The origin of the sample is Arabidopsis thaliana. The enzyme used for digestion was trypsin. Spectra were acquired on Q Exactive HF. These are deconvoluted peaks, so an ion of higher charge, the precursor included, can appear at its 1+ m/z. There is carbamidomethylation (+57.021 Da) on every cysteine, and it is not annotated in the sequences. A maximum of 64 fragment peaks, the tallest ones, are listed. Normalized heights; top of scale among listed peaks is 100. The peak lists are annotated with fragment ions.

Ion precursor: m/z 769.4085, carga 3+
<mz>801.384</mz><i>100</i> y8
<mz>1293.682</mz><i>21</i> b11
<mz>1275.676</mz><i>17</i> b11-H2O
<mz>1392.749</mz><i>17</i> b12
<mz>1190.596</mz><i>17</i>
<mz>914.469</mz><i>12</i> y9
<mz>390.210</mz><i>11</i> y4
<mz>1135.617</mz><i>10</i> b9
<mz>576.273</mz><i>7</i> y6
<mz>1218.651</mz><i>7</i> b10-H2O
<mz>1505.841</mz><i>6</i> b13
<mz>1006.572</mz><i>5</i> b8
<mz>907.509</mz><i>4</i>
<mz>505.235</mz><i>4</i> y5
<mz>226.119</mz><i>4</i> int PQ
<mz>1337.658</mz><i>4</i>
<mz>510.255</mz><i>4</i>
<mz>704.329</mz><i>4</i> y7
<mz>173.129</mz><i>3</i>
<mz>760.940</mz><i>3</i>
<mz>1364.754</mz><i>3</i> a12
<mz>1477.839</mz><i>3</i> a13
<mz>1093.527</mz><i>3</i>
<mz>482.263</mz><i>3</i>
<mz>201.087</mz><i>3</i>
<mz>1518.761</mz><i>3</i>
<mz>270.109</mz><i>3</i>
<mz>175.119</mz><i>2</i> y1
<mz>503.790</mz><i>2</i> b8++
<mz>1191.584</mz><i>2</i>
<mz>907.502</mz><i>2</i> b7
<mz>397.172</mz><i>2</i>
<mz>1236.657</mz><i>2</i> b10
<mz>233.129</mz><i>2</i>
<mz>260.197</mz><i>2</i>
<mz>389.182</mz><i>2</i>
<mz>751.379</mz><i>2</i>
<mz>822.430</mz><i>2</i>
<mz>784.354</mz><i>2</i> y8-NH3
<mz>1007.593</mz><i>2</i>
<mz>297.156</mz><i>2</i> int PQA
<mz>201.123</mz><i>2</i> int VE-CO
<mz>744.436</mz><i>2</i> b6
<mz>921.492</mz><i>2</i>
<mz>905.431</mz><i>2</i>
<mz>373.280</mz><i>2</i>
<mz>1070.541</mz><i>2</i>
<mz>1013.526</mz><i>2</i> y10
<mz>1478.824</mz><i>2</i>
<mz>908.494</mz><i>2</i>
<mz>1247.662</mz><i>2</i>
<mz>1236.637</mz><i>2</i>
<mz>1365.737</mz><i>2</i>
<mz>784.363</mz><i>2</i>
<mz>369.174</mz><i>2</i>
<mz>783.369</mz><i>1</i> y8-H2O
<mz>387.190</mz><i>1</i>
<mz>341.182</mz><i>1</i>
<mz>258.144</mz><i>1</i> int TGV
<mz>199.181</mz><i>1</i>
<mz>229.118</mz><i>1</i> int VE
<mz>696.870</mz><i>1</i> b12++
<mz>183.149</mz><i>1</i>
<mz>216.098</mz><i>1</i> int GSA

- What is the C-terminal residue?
  Arginine, i.e. R.

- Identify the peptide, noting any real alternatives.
  LTYRPIYVETGVIPQAN(+0.98)GSAR
Certainty: almost certain, 99%

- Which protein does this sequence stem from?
  Ribosomal RNA-processing protein 42 (MLP3.20, Q9SSE1), residues 27 to 47; number of other genes with the same peptide: 4.

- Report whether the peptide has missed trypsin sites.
  No site was missed.

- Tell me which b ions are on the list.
  b6, b7, b8, b9, b10, b11, b12 and b13.